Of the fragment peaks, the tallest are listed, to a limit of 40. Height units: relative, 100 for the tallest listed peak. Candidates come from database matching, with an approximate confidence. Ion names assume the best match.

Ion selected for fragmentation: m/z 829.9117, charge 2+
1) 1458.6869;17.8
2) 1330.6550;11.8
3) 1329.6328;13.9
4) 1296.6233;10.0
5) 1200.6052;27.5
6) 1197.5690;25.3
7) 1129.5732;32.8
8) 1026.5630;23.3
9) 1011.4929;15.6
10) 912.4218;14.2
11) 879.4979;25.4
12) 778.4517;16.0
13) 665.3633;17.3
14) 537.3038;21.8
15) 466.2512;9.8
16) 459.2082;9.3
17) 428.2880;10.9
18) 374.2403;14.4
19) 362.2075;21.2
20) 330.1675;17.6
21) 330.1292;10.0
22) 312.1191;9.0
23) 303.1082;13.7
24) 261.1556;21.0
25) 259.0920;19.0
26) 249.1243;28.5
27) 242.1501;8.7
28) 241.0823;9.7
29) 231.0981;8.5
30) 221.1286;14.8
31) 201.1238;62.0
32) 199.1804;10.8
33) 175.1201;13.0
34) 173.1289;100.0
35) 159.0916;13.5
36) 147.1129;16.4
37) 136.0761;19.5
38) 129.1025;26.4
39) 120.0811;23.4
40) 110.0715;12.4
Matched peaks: 173.1289 is a2, 201.1238 is b2, 1129.5732 is y9, 249.1243 is int(FT), 1200.6052 is y10, 129.1025 is y1-H2O, 879.4979 is y7, 120.0811 is imm. F, 1026.5630 is y8, 537.3038 is y4, 362.2075 is int(FTL), 261.1556 is y2, 136.0761 is imm. Y, 259.0920 is int(EE), 1458.6869 is y12, 330.1675 is b3, 665.3633 is y5, 147.1129 is y1, 778.4517 is y6, 221.1286 is int(FT-CO), 374.2403 is y3, 330.1292 is int(EEA), 241.0823 is int(EE-H2O), 459.2082 is b4, 312.1191 is int(EEA-H2O), 242.1501 is int(LQ), 231.0981 is int(EE-CO)
First choice: SIEEACFTLQYLNK
Confidence: 99%
Modified residues: none
Elemental formula: C74H115N17O24S
Monoisotopic mass: 1657.8022 Da
Error: +4.0 ppm
Intensity explained: 78%
Bond coverage: 12 of 13
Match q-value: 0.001
Source protein: Microtubule-associated protein 1B (MAP1B, P46821)

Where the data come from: The material is from Homo sapiens. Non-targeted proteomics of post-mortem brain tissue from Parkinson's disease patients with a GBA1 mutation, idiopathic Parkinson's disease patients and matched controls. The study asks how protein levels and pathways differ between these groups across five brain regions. Recorded for this sample: material: brain tissue; clinical group: idiopathic Parkinson's disease. The digesting enzyme was trypsin. Measured on Q Exactive HF (HCD).